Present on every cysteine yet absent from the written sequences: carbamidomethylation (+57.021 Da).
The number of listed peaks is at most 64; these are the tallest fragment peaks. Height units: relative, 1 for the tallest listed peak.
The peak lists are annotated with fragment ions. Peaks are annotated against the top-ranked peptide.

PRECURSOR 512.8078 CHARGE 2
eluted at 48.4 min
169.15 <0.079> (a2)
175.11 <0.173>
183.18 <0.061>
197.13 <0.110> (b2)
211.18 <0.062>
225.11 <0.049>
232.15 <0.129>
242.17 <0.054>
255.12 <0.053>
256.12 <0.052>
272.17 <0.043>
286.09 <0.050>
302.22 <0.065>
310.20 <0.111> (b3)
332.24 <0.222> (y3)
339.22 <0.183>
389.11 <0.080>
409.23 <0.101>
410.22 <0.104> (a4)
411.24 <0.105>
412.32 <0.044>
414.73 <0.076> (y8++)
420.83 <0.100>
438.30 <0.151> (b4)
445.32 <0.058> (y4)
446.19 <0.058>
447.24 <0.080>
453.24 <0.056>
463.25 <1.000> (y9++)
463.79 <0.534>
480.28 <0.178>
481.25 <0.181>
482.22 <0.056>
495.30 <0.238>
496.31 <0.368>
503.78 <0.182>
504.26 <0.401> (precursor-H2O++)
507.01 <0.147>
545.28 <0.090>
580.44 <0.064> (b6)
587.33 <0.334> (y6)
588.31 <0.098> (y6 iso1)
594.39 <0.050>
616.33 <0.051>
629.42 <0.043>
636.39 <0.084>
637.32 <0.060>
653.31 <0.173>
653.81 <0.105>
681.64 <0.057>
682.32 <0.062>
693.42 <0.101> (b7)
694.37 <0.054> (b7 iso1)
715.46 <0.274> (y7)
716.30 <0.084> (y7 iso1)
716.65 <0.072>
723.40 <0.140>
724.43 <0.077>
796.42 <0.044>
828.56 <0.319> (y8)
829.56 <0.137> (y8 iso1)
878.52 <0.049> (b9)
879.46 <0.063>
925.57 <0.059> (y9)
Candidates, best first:
1. VPLQAAIGQK - 99%
Theoretical neutral mass: 1023.6077 Da
Mass error: -6.5 ppm
Matched intensity: 46%
Cleavages seen: 7 of 9
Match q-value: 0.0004
Source protein: Translation factor GUF1 homolog, mitochondrial (AB1Y20_017696, A0AB34JQ63)
Position in protein: 575-584
Protein's organism: Prymnesium parvum

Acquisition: The origin of the sample is Prymnesium parvum. Sample details: strain: 12B1; material: lyophilized cell pellet; extract: tryptic peptides (urea/SDS lysate). Protein digestion was performed with trypsin. Acquired on Orbitrap Fusion with CID. Fragment m/z values are accurate only to about 0.5.